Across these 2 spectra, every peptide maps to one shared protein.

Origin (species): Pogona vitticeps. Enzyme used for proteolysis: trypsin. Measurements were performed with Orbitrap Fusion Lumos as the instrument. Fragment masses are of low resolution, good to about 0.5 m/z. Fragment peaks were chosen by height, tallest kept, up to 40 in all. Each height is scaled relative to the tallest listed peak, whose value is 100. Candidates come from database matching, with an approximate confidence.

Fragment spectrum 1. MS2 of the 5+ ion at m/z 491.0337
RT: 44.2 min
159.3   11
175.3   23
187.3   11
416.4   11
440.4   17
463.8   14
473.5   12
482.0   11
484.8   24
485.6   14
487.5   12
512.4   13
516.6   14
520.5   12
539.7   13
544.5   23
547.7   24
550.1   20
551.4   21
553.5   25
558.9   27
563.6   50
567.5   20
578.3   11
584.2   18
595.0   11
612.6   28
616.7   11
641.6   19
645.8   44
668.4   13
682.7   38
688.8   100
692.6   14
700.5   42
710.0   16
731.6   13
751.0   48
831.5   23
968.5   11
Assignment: AMGEEVTRGHTDAQHMFLHQR
Match confidence: secure, 99%
Assigned peaks: y17+++ 688.8, y16+++ 645.8, y5 700.5, y5-H2O or y17-H2O+++ 682.7, y15+++ 612.6, y4 553.5, y6 831.5, y1 175.3, y3 440.4, y11++ 692.6, y18+++ 731.6, y7 968.5, y6++ 416.4

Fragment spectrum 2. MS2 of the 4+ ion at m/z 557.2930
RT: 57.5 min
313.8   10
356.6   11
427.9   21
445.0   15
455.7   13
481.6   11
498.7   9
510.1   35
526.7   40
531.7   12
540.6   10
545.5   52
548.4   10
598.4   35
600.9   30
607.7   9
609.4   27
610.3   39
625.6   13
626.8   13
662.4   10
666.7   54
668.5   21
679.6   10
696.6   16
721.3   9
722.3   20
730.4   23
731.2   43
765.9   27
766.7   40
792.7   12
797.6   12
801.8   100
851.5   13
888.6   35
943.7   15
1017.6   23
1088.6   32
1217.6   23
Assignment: VAAVNAVAAELEAEGYHDLKR
Match confidence: secure, 99%
Assigned peaks: y14++ 801.8, y7 888.6, y9 1088.6, y10++ 609.4, y13++ 765.9, y10 1217.6, y8 1017.6, y12++ 730.4, y5 668.5, b8 696.6, y7++ 445.0, y17++ 943.7, b7 625.6, y14-H2O++ 792.7

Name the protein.
Spectrin beta chain (SPTBN2, A0ABM5F3V8).